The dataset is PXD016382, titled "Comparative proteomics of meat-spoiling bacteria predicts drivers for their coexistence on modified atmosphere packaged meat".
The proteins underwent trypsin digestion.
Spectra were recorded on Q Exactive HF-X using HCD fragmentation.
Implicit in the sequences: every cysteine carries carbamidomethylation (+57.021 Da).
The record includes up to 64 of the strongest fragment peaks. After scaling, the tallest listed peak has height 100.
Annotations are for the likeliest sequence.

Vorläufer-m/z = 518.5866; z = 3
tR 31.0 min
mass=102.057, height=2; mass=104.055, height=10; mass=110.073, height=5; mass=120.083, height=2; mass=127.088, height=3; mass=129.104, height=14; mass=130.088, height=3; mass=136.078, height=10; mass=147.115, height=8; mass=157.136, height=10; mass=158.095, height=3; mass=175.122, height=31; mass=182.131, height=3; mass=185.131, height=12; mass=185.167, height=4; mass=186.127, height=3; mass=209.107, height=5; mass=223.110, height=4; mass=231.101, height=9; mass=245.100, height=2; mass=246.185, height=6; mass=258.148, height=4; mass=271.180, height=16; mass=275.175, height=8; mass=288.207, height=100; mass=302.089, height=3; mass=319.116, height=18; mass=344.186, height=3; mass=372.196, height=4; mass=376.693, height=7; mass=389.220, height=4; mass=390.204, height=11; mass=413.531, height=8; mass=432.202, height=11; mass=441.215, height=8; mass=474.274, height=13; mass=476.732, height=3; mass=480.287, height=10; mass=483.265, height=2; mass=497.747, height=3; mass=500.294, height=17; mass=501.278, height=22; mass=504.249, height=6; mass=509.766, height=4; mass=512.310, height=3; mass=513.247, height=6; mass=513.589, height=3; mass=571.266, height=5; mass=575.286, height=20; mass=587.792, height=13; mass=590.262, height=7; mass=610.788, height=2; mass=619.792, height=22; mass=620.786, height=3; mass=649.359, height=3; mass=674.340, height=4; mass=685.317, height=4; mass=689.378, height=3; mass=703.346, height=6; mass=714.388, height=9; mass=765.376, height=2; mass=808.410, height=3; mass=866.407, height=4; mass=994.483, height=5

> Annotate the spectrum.
imm(E) 102.057, imm(M) 104.055, imm(H) 110.073, a2 157.136, y1-NH3 158.095, y1 175.122, b2 185.131, int(PM[Oxidation]) 245.100, y2-NH3 271.180, y2 288.207, y10(3+) 413.531, y8(2+) 497.747, y9(2+) 571.266, y10-CH4SO(2+) 587.792, y10-H2O(2+) 610.788, y10(2+) 619.792, y5 649.359, y11(2+) 685.317, y8 994.483

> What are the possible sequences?
  LAMPM[Oxidation]SEEHSHLR (99%)